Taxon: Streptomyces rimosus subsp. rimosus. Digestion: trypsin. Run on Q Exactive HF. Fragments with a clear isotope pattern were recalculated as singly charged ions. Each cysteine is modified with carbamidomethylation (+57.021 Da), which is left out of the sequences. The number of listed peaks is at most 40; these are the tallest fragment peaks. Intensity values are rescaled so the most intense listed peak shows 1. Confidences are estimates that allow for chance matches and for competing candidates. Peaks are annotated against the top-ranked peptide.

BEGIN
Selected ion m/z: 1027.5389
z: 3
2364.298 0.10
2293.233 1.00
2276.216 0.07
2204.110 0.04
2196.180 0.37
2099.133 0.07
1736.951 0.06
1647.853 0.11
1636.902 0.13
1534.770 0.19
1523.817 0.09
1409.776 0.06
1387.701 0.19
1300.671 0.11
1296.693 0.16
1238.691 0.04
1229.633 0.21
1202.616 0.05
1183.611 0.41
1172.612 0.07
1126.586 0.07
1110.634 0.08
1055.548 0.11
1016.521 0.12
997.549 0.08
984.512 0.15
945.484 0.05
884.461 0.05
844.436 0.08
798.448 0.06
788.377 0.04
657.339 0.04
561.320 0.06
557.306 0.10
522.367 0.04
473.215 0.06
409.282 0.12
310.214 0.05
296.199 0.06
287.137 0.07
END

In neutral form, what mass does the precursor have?
The calculation (m/z − 1.00728) × 3 returns 3079.595 Da.

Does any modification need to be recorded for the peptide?
No, none to report.

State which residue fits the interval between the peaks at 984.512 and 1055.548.
Delta = 71.036; match: alanine (A) (residue mass 71.037).

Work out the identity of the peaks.
y22 at 2293.233, y12 at 1183.611, y21 at 2196.180, y13 at 1296.693, y9 at 984.512, y16 at 1636.902, y10 at 1055.548, y5 at 557.306, y15 at 1523.817, y20 at 2099.133, y11 at 1126.586, y22-NH3 at 2276.216, internal TNA at 287.137, y7 at 798.448, b4 at 473.215, y14 at 1409.776, internal PPPEHV at 657.339, b7 at 788.377

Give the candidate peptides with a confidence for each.
WTNAMLAPPPEHVLNLIGAAGELQPVADR 0.99

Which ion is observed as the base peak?
The m/z 2293.233 peak is y22, meaning the last 22 residues (PPPEHVLNLIGAAGELQPVADR), charge 1+.